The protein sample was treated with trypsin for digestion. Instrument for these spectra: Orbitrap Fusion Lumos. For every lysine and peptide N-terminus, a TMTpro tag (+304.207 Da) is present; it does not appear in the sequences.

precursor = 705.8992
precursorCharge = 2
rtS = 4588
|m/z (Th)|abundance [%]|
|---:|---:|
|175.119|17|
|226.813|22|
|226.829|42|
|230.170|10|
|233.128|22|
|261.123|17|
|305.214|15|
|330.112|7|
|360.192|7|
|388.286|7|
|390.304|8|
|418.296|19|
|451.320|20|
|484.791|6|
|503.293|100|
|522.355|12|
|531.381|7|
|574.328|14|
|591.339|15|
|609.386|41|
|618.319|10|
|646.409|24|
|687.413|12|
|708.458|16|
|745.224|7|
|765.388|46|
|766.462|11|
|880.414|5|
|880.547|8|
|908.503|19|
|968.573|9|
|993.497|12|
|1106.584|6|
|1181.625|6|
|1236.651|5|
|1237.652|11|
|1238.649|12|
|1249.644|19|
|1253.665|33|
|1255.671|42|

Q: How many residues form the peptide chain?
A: 10 residues long.

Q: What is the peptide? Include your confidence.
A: LIDFN(deam)GGTLR
Match confidence: 99%

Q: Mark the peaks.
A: y1 +R 175.12; y5 503.29; y6 +N(deam) 618.32; y7 +F 765.39; y8 +D 880.41; y9 +I 993.50; b1 +L 418.30; b2 +I 531.38; b3 +D 646.41; b5 +FN(deam) 908.50; a1 390.30; intact tag 305.21

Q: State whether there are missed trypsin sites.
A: No, none.

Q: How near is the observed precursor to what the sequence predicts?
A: Theory gives m/z 705.8992; the error is then -0.1 ppm.

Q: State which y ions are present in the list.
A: y1, y5, y6, y7, y8 and y9.

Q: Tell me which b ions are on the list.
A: b1, b2, b3 and b5.